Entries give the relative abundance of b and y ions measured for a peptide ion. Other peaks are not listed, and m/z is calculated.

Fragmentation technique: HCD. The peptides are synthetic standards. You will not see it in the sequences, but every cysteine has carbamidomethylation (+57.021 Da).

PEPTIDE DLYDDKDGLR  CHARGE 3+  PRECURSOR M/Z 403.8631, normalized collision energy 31
175.119 72 y1+
229.118 17 b2+
288.203 16 y2+
294.677 26 y5++
345.224 95 y3+
352.190 61 y6++
409.704 49 y7++
460.251 100 y4+
491.235 54 y8++
588.346 48 y5+
703.373 43 y6+
818.400 46 y7+

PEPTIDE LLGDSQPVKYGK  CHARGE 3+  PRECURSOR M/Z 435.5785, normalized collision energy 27
147.113 13 y1+
204.134 6 y2+
227.175 21 b2+
346.211 3 y6++
367.198 11 y3+
410.240 3 y7++
453.756 16 y8++
495.293 6 y4+
511.269 8 y9++
539.780 100 y10++
594.361 3 y5+
596.322 44 y11++
691.414 63 y6+

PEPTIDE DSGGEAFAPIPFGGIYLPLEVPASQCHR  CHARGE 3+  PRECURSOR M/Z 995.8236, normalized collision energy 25
175.119 3 y1+
203.066 1 b2+
312.178 1 y2+
317.109 6 b4+
428.198 12 y7++
446.152 17 b5+
477.732 4 y8++
517.189 30 b6+
542.254 1 y9++
600.267 1 y4+
647.322 22 y11++
664.257 34 b7+
687.299 2 y5+
703.864 4 y12++
735.294 51 b8+
758.336 1 y6+
785.396 2 y13++
832.347 2 b9+
855.389 37 y7+
870.448 1 y15++
898.959 4 y16++
945.431 11 b10+
954.457 8 y8+
1021.020 64 y18++
1077.562 3 y19++
1083.500 4 y9+
1126.088 100 y20++
1161.607 46 y21++
1189.552 1 b12+
1196.584 1 y10+
1235.141 22 y22++
1270.660 11 y23++
1293.637 28 y11+
1303.595 1 b14+
1406.721 3 y12+
1416.679 2 b15+
1569.784 3 y13+
1579.743 1 b16+
1692.827 2 b17+